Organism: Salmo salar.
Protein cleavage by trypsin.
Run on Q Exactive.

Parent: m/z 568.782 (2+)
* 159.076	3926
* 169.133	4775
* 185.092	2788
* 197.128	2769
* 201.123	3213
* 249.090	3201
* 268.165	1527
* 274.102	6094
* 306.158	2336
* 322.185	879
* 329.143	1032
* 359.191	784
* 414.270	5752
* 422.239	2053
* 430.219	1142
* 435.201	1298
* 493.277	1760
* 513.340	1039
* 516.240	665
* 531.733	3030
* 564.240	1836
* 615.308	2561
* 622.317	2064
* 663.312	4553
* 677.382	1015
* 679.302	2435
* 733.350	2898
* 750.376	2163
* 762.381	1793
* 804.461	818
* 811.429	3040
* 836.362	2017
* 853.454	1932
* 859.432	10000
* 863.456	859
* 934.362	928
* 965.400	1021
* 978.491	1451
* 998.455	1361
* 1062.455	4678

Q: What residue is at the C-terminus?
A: That is lysine (K).

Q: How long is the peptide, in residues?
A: 10 residues long.

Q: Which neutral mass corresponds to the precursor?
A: A neutral mass of 1135.549 Da follows from (m/z − 1.00728) × 2.

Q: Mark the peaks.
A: y(3) +FQK at 422.239, y(4) +A at 493.277, y(5) +E at 622.317, y(6) +Q at 750.376, y(7) +I at 863.456, y(8) +D at 978.491, b(2) +SA at 159.076, b(3) +D at 274.102, y(6)-NH3 at 733.350, QEA internal at 329.143

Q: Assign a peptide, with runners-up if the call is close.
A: SADIQEAFQK (99%)

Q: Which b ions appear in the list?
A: b2 and b3.